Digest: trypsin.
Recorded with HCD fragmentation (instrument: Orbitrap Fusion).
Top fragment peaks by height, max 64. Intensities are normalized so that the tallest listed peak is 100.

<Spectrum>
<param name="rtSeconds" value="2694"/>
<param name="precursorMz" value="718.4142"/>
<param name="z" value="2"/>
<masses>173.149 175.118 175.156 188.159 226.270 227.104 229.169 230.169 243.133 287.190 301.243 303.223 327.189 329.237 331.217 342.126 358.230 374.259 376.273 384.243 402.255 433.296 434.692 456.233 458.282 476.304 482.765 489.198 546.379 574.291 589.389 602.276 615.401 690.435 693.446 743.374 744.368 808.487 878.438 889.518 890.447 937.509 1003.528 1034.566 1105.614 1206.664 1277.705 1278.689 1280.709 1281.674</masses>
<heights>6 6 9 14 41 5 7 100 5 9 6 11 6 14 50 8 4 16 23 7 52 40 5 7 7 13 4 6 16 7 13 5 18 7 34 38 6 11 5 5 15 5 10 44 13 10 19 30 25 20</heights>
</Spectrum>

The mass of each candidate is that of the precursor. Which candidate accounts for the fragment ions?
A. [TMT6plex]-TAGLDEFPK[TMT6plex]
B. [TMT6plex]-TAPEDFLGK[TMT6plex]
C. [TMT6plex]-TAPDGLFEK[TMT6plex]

B
b and y ions matched to peaks: 5 for A, 13 for B and 6 for C.

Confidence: very high
Labelled peaks: 376.273 is y1; 433.296 is y2; 546.379 is y3; 693.446 is y4; 808.487 is y5; 937.509 is y6; 1034.566 is y7; 1105.614 is y8; 331.217 is b1; 402.255 is b2; 743.374 is b5; 890.447 is b6; 1003.528 is b7; 384.243 is b2-H2O; 303.223 is a1; 374.259 is a2; 227.104 is int PE; 342.126 is int PED; 489.198 is int PEDF; 602.276 is int PEDFL; 230.169 is intact tag